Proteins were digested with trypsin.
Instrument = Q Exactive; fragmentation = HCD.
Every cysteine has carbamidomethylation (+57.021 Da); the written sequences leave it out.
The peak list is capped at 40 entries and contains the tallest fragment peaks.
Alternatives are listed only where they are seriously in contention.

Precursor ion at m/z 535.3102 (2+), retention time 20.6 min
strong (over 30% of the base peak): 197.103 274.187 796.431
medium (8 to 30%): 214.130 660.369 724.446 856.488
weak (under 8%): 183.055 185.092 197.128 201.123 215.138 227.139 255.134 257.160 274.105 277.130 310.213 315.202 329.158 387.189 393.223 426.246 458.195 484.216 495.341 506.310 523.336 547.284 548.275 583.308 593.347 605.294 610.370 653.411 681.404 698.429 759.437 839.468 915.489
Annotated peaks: y2 +VR = 274.187; y5 +SAD = 547.284; y6 +L = 660.369; y7 +V = 759.437; y8 +P = 856.488; b2 +GR = 214.130; b5 +PVL = 523.336; b6 +S = 610.370; b7 +A = 681.404; b8 +D = 796.431; y2-NH3 = 257.160; y8-NH3 = 839.468; b2-NH3 = 197.103; b4-NH3 = 393.223; b5-NH3 = 506.310; a5 = 495.341; a7 = 653.411; int PV = 197.128; int LS = 201.123; int SAD = 274.105; int PVL = 310.213; int LSAD = 387.189; int PVLSAD = 583.308
Peptide call: GRPVLSADVR
Assignment confidence: confident
Formula: C45H80N16O14
Mass error: +1.7 ppm
Matched intensity: 82%
Backbone bonds with an ion: 7 of 9
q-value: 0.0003